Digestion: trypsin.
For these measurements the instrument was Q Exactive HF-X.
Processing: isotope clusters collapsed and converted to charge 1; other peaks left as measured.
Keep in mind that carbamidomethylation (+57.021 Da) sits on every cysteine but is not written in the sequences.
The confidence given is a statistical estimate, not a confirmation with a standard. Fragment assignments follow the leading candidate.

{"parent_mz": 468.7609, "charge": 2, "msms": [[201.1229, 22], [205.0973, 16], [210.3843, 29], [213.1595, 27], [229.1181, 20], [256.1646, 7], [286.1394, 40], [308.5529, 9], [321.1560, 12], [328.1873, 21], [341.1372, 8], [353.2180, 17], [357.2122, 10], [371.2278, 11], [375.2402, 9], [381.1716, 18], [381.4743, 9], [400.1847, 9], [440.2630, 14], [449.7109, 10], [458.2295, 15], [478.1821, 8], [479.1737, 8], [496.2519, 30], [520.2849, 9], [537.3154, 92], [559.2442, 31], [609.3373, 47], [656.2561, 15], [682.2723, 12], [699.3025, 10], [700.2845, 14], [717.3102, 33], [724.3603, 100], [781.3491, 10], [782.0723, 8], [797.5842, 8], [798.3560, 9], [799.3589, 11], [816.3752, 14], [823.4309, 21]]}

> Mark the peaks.
213.1595 → b2
286.1394 → DIG internal
321.1560 → y2-NH3
328.1873 → b3
496.2519 → y4
609.3373 → y5
724.3603 → y6
823.4309 → y7

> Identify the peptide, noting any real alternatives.
LVDIGTYR, 95%

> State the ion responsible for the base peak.
Assignment for m/z 724.3603: y6, i.e. the last 6 residues (DIGTYR), charge 1+.

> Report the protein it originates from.
Small ribosomal subunit protein uS13 (rpsM, B1XJI6, Picosynechococcus sp.), residues 81 to 88.

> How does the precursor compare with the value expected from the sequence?
theoretical_mz=468.7611; error=-0.4 ppm.

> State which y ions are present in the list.
y4, y5, y6 and y7.